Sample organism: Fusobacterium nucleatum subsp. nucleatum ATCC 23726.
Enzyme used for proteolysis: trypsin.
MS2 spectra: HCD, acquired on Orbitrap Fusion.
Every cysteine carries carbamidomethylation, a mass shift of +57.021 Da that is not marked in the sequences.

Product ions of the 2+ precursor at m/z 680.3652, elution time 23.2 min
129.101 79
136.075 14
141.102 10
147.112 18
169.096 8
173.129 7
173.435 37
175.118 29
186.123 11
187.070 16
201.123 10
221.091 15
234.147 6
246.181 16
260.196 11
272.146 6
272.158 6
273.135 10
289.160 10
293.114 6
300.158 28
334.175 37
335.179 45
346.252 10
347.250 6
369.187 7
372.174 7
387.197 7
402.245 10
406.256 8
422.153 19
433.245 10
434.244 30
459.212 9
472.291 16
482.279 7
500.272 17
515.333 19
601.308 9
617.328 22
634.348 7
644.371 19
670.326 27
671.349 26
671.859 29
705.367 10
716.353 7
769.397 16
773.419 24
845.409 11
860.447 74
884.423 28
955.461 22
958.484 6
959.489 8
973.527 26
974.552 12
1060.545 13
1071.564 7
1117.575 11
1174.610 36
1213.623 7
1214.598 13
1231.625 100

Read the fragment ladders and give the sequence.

The 2+ precursor at m/z 680.3652 corresponds to a neutral mass of 1358.716 Da.

Take water plus a proton (19.018) as the start and read the y series from the C-terminus:
y1 175.118: +156.100 = R
y2 289.160: +114.042 = N
y3 402.245: +113.085 = L/I
y4 515.333: +113.088 = L/I
y5 644.371: +129.038 = E
y6 773.419: +129.048 = E
y7 860.447: +87.028 = S
y8 973.527: +113.080 = L/I
y9 1060.545: +87.018 = S
y10 1117.575: +57.030 = G
y11 1174.610: +57.035 = G
y12 1231.625: +57.015 = G
Gap between the last y ion and the whole peptide (MH+): 128.10 = K

b series read N-terminus first; origin at a proton (1.007):
b2 186.123: +185.116 = maybe G + K; order not shown
b(n) 387.197: +201.074 = maybe N + S; order not shown
b(n) 716.353: +329.156 = a gap, not read here
b(n) 845.409: +129.056 = E
b(n) 958.484: +113.075 = L/I
b(n) 1071.564: +113.080 = L/I
From the final b ion to the whole peptide (MH+ minus water): 270.15 = maybe N + R; order not shown

Calculated mass 1358.715 Da; matched peptide KGGGSISEEIINR. Telling L from I takes more than these masses.

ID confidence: very high
Peak assignments:
- b2-NH3, 169.096
- internal SI-CO, 173.129
- y1, 175.118
- b2, 186.123
- internal SI, 201.123
- y2, 289.160
- b5-H2O, 369.187
- internal EEI, 372.174
- b5, 387.197
- y3, 402.245
- b6-H2O, 482.279
- y4, 515.333
- y5, 644.371
- parent-H2O^2, 671.349
- parent-NH3^2, 671.859
- b8, 716.353
- y6, 773.419
- b9, 845.409
- y7, 860.447
- b10, 958.484
- y8, 973.527
- y9, 1060.545
- b11, 1071.564
- y10, 1117.575
- y11, 1174.610
- y12-H2O, 1213.623
- y12-NH3, 1214.598
- y12, 1231.625